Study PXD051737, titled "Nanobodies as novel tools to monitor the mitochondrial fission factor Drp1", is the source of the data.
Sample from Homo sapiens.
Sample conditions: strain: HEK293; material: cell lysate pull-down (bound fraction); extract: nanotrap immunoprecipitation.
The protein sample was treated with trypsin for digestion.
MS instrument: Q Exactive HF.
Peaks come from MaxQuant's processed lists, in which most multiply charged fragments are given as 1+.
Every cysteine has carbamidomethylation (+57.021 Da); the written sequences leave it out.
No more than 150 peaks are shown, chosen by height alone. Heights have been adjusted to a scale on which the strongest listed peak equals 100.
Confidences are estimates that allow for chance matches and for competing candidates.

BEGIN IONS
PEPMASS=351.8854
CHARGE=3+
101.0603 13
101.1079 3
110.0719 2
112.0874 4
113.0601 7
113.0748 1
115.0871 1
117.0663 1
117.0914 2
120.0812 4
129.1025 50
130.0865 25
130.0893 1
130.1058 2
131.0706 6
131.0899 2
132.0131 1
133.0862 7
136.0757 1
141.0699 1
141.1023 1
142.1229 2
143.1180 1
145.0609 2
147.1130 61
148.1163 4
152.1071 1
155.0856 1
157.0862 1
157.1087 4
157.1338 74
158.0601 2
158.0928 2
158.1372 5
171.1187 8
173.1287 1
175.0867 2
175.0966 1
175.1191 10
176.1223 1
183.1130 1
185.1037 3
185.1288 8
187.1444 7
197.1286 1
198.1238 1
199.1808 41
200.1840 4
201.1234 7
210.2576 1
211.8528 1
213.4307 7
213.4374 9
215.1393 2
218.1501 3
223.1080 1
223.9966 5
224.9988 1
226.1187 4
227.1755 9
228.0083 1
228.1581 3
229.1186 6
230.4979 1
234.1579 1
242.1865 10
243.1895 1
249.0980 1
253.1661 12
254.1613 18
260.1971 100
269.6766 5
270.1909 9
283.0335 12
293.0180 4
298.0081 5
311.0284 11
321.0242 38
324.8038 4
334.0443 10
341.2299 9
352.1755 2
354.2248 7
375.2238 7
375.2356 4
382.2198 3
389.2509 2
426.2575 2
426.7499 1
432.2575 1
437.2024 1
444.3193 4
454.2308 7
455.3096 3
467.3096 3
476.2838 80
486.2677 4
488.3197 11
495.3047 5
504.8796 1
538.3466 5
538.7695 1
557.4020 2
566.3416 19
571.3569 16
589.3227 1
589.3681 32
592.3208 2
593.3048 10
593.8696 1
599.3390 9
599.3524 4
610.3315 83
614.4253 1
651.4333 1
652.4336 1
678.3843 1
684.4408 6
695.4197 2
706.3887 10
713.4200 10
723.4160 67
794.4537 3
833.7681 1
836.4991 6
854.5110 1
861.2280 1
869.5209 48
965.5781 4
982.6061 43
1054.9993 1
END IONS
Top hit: AIRPQIDLK (99%)
PTMs: none
Formula: C47H84N14O13
Calculated mass: 1052.6342 Da
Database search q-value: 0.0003
Source protein: DNA-dependent protein kinase catalytic subunit (PRKDC, P78527)
Residues: 255-263
Assigned peaks: 101.1079 [imm. K], 112.0874 [imm. R-NH3], 129.1025 [y1-H2O], 130.0865 [y1-NH3], 130.1058 [y1-H2O+i], 147.1130 [y1], 148.1163 [y1+i], 157.1338 [a2], 158.1372 [a2+i], 171.1187 [b3²⁺], 185.1288 [b2], 242.1865 [y2-H2O], 243.1895 [y2-H2O+i], 260.1971 [y2], 341.2299 [b3], 375.2238 [y3], 382.2198 [internal-RPQ], 426.2575 [y7-H2O²⁺], 426.7499 [y7-NH3²⁺], 454.2308 [internal-PQID], 495.3047 [internal-IRPQ], 538.3466 [a5], 566.3416 [b5], 599.3390 [y5-NH3], 713.4200 [y6], 794.4537 [b7], 869.5209 [y7], 965.5781 [y8-NH3], 982.6061 [y8]